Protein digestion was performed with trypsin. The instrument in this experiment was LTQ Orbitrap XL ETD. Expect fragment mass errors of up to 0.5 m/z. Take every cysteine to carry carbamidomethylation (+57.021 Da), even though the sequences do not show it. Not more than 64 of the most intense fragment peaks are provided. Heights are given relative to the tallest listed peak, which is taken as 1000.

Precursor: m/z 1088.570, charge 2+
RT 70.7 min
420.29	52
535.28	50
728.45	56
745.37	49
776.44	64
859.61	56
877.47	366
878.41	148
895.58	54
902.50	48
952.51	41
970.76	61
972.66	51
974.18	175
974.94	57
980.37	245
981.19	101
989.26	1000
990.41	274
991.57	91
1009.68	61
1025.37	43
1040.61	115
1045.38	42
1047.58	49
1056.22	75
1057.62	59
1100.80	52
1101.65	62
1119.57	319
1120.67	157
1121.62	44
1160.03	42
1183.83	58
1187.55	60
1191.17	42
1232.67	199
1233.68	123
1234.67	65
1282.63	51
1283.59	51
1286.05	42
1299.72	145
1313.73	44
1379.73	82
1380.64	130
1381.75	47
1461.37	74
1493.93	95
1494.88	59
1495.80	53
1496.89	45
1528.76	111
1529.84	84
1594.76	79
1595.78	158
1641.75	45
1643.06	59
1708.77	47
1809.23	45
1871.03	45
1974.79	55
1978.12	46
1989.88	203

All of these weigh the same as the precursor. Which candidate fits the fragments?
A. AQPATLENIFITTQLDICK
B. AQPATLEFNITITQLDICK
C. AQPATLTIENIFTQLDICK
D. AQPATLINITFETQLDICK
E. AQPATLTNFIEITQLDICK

(E)

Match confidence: 99%
Fragment ions: 420.29 (y3) | 535.28 (y4) | 776.44 (y6) | 877.47 (y7) | 878.41 (y7 13C) | 972.66 (y8-H2O) | 989.26 (y17^2+) | 1040.61 (b10-NH3) | 1057.62 (b10) | 1101.65 (y9-H2O) | 1119.57 (y9) | 1120.67 (y9 13C) | 1232.67 (y10) | 1233.68 (y10 13C) | 1282.63 (b12-NH3) | 1283.59 (b12-NH3 13C) | 1299.72 (b12) | 1379.73 (y11) | 1493.93 (y12) | 1494.88 (y12 13C) | 1528.76 (b14) | 1529.84 (b14 13C) | 1594.76 (y13) | 1641.75 (b15)